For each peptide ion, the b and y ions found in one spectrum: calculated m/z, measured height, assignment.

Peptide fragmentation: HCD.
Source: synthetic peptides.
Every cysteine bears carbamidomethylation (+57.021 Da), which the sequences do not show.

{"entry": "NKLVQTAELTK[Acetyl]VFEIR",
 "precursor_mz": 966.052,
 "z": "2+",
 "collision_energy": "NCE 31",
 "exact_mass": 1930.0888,
 "mz_array": [243.145, 288.203, 356.229, 455.298, 833.488, 934.536, 1047.620, 1176.662, 1247.699, 1348.747, 1476.806, 1575.874, 1688.958],
 "intensity_array": [62, 14, 51, 34, 14, 38, 15, 46, 51, 92, 100, 86, 48],
 "ion": ["b2+", "y2+", "b3+", "b4+", "y6+", "y7+", "y8+", "y9+", "y10+", "y11+", "y12+", "y13+", "y14+"]}

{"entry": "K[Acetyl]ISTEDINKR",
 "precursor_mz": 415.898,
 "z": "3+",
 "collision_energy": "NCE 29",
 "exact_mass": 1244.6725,
 "mz_array": [175.119, 209.132, 265.674, 284.197, 303.214, 323.188, 371.229, 387.709, 417.257, 438.233, 481.749, 530.341, 538.291, 645.368, 774.410, 875.458, 962.490],
 "intensity_array": [25, 2, 12, 17, 8, 10, 5, 16, 36, 29, 100, 26, 13, 50, 36, 11, 11],
 "ion": ["y1+", "y3++", "y4++", "b2+", "y2+", "y5++", "b3+", "y6++", "y3+", "y7++", "y8++", "y4+", "y9++", "y5+", "y6+", "y7+", "y8+"]}

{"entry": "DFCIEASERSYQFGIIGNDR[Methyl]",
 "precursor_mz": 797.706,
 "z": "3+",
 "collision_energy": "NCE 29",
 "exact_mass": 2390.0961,
 "mz_array": [189.135, 263.103, 423.133, 475.226, 536.217, 588.310, 701.394, 720.373, 758.416, 784.894, 817.351, 828.410, 863.929, 905.484, 928.450, 984.992, 1033.542, 1065.008, 1358.568, 1486.627],
 "intensity_array": [7, 3, 28, 27, 2, 30, 4, 8, 18, 12, 3, 29, 46, 15, 100, 59, 3, 34, 4, 4],
 "ion": ["y1+", "b2+", "b3+", "y4+", "b4+", "y5+", "y6+", "y12++", "y7+", "y13++", "b13++", "y14++", "y15++", "y8+", "y16++", "y17++", "y9+", "y18++", "b11+", "b12+"]}

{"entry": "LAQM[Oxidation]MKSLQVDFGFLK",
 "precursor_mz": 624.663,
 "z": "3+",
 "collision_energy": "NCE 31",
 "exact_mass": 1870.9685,
 "mz_array": [147.113, 185.128, 204.136, 260.197, 313.187, 403.699, 407.265, 460.222, 464.287, 524.270, 591.263, 611.355, 641.364, 706.884, 719.358, 726.382, 780.402, 806.390, 825.451, 844.431, 879.950, 919.474, 953.509, 1047.533, 1066.593, 1153.625, 1281.720],
 "intensity_array": [88, 72, 8, 53, 30, 7, 12, 14, 37, 7, 8, 100, 15, 15, 11, 97, 60, 28, 95, 29, 35, 13, 35, 6, 12, 31, 12],
 "ion": ["y1+", "b2+", "y3++", "y2+", "b3+", "b7++", "y3+", "b4+", "y4+", "b9++", "b5+", "y5+", "y11++", "y12++", "b6+", "y6+", "y13++", "b7+", "y7+", "y14++", "y15++", "b8+", "y8+", "b9+", "y9+", "y10+", "y11+"]}

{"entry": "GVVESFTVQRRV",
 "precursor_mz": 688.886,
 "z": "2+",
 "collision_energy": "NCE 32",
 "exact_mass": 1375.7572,
 "mz_array": [157.097, 256.166, 274.187, 472.240, 496.785, 561.307, 610.841, 630.346, 758.463, 992.564, 1103.584, 1121.606],
 "intensity_array": [36, 43, 14, 7, 100, 29, 36, 50, 7, 14, 7, 14],
 "ion": ["b2+", "b3+", "y2+", "b5+", "y8++", "y9++", "y10++", "b11++", "y6+", "y8+", "b10+", "y9+"]}

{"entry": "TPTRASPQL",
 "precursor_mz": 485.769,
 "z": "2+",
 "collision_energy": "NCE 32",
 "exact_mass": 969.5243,
 "mz_array": [132.102, 199.108, 260.160, 307.666, 356.193, 357.213, 420.222, 435.246, 444.245, 456.257, 527.294, 614.326, 671.383, 711.378, 772.431, 839.437, 869.484],
 "intensity_array": [20, 11, 4, 25, 22, 15, 12, 5, 1, 7, 7, 100, 2, 2, 16, 35, 9],
 "ion": ["y1+", "b2+", "y2+", "b6++", "b7++", "y3+", "b8++", "y8++", "y4+", "b4+", "b5+", "b6+", "y6+", "b7+", "y7+", "b8+", "y8+"]}

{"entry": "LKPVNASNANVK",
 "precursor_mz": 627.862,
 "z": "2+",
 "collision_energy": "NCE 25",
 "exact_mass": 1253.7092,
 "mz_array": [147.113, 242.186, 507.272, 571.320, 632.336, 703.373, 817.416, 916.485, 1009.543, 1013.537, 1108.611],
 "intensity_array": [2, 33, 100, 11, 4, 4, 14, 4, 1, 99, 2],
 "ion": ["y1+", "b2+", "y10++", "y11++", "y6+", "y7+", "y8+", "y9+", "b10+", "y10+", "b11+"]}

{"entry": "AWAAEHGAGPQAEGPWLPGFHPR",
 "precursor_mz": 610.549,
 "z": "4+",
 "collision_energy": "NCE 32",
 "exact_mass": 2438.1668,
 "mz_array": [175.119, 258.124, 272.172, 329.161, 355.690, 369.535, 409.231, 412.232, 538.749, 553.798, 556.299, 574.268, 582.309, 613.320, 666.299, 667.300, 710.373, 723.321, 794.358, 823.457, 851.379, 1009.537, 1076.491, 1106.589, 1163.611, 1276.571, 1333.592],
 "intensity_array": [4, 14, 12, 1, 31, 1, 6, 2, 5, 2, 2, 2, 2, 9, 3, 2, 100, 2, 5, 10, 8, 5, 8, 2, 4, 4, 4],
 "ion": ["y1+", "b2+", "y2+", "b3+", "y6++", "y9+++", "y3+", "y7++", "b11++", "y9++", "y4+", "b12++", "y10++", "y5+", "b6+", "b14++", "y6+", "b7+", "b8+", "y7+", "b9+", "y8+", "b11+", "y9+", "y10+", "b13+", "b14+"]}

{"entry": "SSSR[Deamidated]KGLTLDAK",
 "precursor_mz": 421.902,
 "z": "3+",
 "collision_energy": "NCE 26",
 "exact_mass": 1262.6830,
 "mz_array": [147.113, 175.071, 218.150, 223.634, 274.158, 333.177, 423.258, 446.261, 501.801, 545.317, 547.309, 588.833, 604.305, 660.393, 717.414, 845.509],
 "intensity_array": [16, 44, 100, 3, 8, 22, 22, 24, 6, 59, 49, 36, 5, 5, 37, 37],
 "ion": ["y1+", "b2+", "y2+", "y4++", "y5++", "y3+", "y8++", "y4+", "y9++", "y10++", "y5+", "y11++", "b6+", "y6+", "y7+", "y8+"]}

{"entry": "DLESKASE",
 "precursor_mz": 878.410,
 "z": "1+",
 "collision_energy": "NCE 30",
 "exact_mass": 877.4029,
 "mz_array": [229.118, 358.161, 434.225, 445.193, 521.257, 573.288, 644.325, 731.357],
 "intensity_array": [57, 63, 38, 45, 44, 21, 100, 34],
 "ion": ["b2+", "b3+", "y4+", "b4+", "y5+", "b5+", "b6+", "b7+"]}

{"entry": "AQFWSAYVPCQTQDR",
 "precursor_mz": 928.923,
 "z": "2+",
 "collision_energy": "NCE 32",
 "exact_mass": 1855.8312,
 "mz_array": [175.119, 200.103, 347.171, 519.252, 533.251, 620.283, 691.320, 807.341, 854.383, 904.394, 953.452, 1003.463, 1166.526, 1237.563, 1324.595, 1510.674],
 "intensity_array": [9, 22, 13, 3, 4, 2, 3, 3, 3, 100, 1, 22, 20, 15, 22, 5],
 "ion": ["y1+", "b2+", "b3+", "y4+", "b4+", "b5+", "b6+", "y6+", "b7+", "y7+", "b8+", "y8+", "y9+", "y10+", "y11+", "y12+"]}

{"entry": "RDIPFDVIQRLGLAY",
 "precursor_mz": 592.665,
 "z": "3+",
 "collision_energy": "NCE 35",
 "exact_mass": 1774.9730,
 "mz_array": [182.081, 241.640, 253.118, 272.135, 372.687, 385.219, 422.222, 467.279, 620.844, 629.341, 677.385, 692.409, 705.896, 744.367, 762.438, 797.957, 820.468, 843.436, 933.552, 956.520, 1032.620, 1084.579, 1147.647],
 "intensity_array": [78, 5, 29, 10, 4, 33, 2, 1, 22, 8, 5, 17, 47, 100, 61, 53, 45, 31, 24, 4, 4, 1, 3],
 "ion": ["y1+", "b4++", "y2+", "b2+", "b6++", "b3+", "b7++", "y8++", "b10++", "b5+", "b11++", "y6+", "b12++", "b6+", "b13++", "b14++", "y7+", "b7+", "y8+", "b8+", "y9+", "b9+", "y10+"]}

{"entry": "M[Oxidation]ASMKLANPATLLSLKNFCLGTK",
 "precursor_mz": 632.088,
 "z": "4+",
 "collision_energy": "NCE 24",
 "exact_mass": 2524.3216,
 "mz_array": [147.113, 219.080, 375.188, 432.209, 480.736, 484.255, 516.254, 540.797, 554.980, 566.778, 584.313, 623.320, 640.855, 678.331, 697.066, 697.397, 725.365, 740.746, 747.921, 749.368, 769.757, 783.440, 793.436, 831.966, 839.408, 863.411, 888.987, 924.506, 967.503, 981.048],
 "intensity_array": [3, 22, 3, 16, 16, 6, 12, 3, 66, 6, 16, 9, 25, 3, 6, 31, 3, 9, 100, 12, 62, 19, 22, 100, 9, 22, 9, 6, 3, 6],
 "ion": ["y1+", "b2+", "b7++", "b8++", "b9++", "y8++", "b10++", "y9++", "y15+++", "b11++", "y10++", "b12++", "y11++", "b6+", "y19+++", "y12++", "y6+", "y20+++", "y13++", "b7+", "y21+++", "y14++", "y22+++", "y15++", "y7+", "b8+", "y16++", "y17++", "y8+", "y18++"]}